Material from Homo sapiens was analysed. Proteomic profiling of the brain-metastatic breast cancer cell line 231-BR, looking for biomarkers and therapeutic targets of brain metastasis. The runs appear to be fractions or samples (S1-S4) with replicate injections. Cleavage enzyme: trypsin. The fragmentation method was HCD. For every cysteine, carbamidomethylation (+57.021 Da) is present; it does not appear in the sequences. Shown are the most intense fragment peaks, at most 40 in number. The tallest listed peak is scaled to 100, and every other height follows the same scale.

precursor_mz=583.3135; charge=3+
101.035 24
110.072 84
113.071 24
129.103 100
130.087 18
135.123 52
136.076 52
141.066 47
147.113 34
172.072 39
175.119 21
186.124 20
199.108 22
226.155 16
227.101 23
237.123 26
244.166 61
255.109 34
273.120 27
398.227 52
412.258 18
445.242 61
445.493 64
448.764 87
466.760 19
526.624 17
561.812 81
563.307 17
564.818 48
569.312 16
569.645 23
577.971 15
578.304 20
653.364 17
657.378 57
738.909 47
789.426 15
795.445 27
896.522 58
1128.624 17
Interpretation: (+42.01)-GATYGKPVHHGVNQLK
Confidence in the match: 90%
Modifications: acetylation on the N-terminus; Mass error: +1.2 ppm; Backbone bonds with an ion: 7 of 15; Protein's organism: Homo sapiens; Precursor neutral mass: 1746.919 Da; Residues whose order the peaks leave open: G1-A2, G5-K6, P7-V8, H10-L15
Peak labels:
- y1, 147.113
- y7, 795.445
- y7^2+, 398.227
- y8^2+, 466.760
- y10, 1128.624
- y10^2+, 564.818
- y12^2+, 657.378
- y13^2+, 738.909
- y14^2+, 789.426
- y14^3+, 526.624
- y1-H2O, 129.103
- y1-NH3, 130.087
- Imm-H, 110.072
- Imm-Y, 136.076